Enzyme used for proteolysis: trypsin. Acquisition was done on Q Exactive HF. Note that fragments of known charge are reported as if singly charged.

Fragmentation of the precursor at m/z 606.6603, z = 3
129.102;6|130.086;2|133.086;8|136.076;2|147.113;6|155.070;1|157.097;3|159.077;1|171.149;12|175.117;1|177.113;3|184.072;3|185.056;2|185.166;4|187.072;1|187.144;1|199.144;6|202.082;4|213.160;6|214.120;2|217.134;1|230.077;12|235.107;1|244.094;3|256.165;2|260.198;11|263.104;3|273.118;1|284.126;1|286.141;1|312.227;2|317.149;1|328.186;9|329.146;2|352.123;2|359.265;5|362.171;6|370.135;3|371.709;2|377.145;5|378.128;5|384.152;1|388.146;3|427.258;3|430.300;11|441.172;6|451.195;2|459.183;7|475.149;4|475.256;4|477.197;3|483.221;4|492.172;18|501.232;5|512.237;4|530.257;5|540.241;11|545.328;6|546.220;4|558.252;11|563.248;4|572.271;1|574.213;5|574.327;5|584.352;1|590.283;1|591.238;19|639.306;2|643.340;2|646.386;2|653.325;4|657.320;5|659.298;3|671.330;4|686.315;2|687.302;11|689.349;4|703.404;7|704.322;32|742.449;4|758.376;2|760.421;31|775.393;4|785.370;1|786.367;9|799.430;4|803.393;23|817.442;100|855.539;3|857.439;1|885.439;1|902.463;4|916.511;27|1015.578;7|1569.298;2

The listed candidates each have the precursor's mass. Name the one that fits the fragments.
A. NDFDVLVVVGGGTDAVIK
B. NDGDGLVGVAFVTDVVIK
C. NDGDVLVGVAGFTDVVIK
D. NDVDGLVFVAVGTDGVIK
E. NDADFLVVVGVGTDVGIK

Final answer: A, NDFDVLVVVGGGTDAVIK. Matches (b and y ions) = 17 for A, 4 for B, 4 for C, 5 for D and 3 for E.

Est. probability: 99%
Explained peaks: 129.102 -> y_1-H2O, 130.086 -> y_1-NH3, 147.113 -> y_1, 157.097 -> int(VG), 159.077 -> int(GT), 171.149 -> int(VV-CO), 185.166 -> int(VL-CO), 187.072 -> int(DA), 199.144 -> int(VV), 202.082 -> a_2, 213.160 -> int(VL), 214.120 -> int(VGG), 230.077 -> b_2, 235.107 -> int(DF-CO), 256.165 -> int(VVG), 260.198 -> y_2, 263.104 -> int(DF), 273.118 -> int(GGGT), 286.141 -> int(DAV), 312.227 -> int(VLV), 328.186 -> int(DVL), 359.265 -> y_3, 362.171 -> int(FDV), 371.709 -> y_8-H2O^2, 377.145 -> b_3, 378.128 -> int(DFD), 427.258 -> int(DVLV), 430.300 -> y_4, 475.149 -> b_4-NH3, 475.256 -> int(FDVL), 477.197 -> int(DFDV), 492.172 -> b_4, 545.328 -> y_5, 563.248 -> a_5, 574.213 -> b_5-NH3, 591.238 -> b_5, 686.315 -> b_6-H2O, 687.302 -> b_6-NH3, 703.404 -> y_7, 704.322 -> b_6, 760.421 -> y_8, 775.393 -> a_7, 786.367 -> b_7-NH3, 799.430 -> y_9-H2O, 803.393 -> b_7, 817.442 -> y_9, 885.439 -> b_8-NH3, 902.463 -> b_8, 916.511 -> y_10, 1015.578 -> y_11